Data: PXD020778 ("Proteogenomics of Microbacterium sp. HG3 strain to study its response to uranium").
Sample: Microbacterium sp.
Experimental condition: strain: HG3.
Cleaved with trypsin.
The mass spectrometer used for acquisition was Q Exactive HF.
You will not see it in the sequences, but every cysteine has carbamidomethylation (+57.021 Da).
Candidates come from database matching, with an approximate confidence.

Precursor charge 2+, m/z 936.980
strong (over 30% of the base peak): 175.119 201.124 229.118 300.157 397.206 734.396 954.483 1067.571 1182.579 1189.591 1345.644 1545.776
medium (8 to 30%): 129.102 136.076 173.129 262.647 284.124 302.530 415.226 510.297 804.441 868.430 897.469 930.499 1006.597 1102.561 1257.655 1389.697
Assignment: DIVSLYDLGYGNGAFLR
Certainty: secure, 99%
Calculated mass: 1871.9418 Da | Measured neutral mass: 1871.945 Da | Residues the ladder does not order: D1-I2, G11-L16
Peaks accounted for: 136.076: immonium Y; 175.119: y1; 201.124: a2; 229.118: b2; 397.206: b4-H2O; 415.226: b4; 510.297: b5-H2O; 734.396: y7; 897.469: y8; 954.483: y9; 1067.571: y10; 1182.579: y11; 1345.644: y12; 1545.776: y14